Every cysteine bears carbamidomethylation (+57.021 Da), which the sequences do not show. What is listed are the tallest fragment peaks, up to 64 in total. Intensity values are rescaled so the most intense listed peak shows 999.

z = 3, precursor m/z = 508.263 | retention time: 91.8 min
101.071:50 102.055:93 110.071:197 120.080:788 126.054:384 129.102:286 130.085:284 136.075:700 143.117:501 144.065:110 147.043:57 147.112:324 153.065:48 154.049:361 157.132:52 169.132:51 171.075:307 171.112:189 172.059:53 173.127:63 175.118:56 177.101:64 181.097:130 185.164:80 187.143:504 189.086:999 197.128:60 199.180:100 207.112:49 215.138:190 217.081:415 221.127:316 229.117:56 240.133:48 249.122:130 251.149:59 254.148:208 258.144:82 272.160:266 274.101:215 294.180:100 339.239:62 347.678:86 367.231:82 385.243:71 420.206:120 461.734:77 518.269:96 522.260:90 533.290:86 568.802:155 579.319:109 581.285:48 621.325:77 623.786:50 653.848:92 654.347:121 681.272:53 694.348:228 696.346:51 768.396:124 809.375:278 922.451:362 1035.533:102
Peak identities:
  147.112 y1 +K
  579.319 y4 +RFE
  694.348 y5 +D
  347.678 y5 2+
  809.375 y6 +D
  922.451 y7 +L
  461.734 y7 2+
  1035.533 y8 +L
  518.269 y8 2+
  129.102 y1-H2O
  130.085 y1-NH3
  258.144 y2-H2O
  102.055 immonium E
  120.080 immonium F
First choice: TEGLSLLDDRFEK
ID confidence: 0.99
PTMs: none | Source protein: Ltv1 protein (DASC09_002470, A0AAV5QDU7) | Observed mass: 1521.767 Da | Order not shown by the fragments: T1-S5, R10-E12

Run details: The sample was prepared from Saccharomycopsis capsularis. Sample details: strain: CBS7262; material: cells; time: vegetative growth, 3 days; medium: YPD agar. Digestion protease: trypsin. These are HCD spectra acquired on Q Exactive.